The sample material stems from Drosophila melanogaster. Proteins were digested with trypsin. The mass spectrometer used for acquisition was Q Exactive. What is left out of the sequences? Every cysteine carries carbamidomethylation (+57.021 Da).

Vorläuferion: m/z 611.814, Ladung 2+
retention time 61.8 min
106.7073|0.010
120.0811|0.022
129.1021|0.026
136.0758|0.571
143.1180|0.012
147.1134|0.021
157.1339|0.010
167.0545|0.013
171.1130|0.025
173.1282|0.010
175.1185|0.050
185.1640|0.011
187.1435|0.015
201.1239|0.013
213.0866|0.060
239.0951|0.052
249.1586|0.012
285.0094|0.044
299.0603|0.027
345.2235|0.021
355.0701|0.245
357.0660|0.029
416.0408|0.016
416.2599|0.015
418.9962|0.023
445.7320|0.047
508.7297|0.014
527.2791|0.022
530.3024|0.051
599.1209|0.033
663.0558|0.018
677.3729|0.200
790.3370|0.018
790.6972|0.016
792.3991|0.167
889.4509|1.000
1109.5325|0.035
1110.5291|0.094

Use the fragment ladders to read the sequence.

The neutral mass of the precursor (m/z 611.814, 2+) is 1221.613 Da.

Reading the y ions from the C-terminus, with water plus a proton (19.018) as the start:
y1 175.1185: +156.1007 = R
y3 345.2235: +170.1050 = possibly A + V, or G + L/I
y4 416.2599: +71.0364 = A
y5 530.3024: +114.0425 = N
y6 677.3729: +147.0705 = F
y7 792.3991: +115.0262 = D
y8 889.4509: +97.0518 = P
y10 1109.5325: +220.0816 = possibly G + Y
What is left from the last y ion to MH+: 113.09 = L/I

These steps get as far as L[220.0816 Da]PDFNA[170.1050 Da]R, leaving the gaps open. Read L as L or I.

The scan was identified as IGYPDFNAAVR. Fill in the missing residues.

Gap 220.0816 -> GY (220.085)
Gap 170.1050 -> AV (170.106)
Whole peptide: calculated 1221.614 Da, measured 1221.613.

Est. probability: 0.99
Marked peaks: Imm-F 120.0811 | Imm-Y 136.0758 | a(2) 143.1180 | b(2) 171.1130 | y(1) 175.1185 | PD internal 213.0866 | y(3) 345.2235 | y(4) 416.2599 | y(5) 530.3024 | y(6) 677.3729 | b(7)-NH3 790.3370 | y(7) 792.3991 | y(8) 889.4509 | y(10) 1109.5325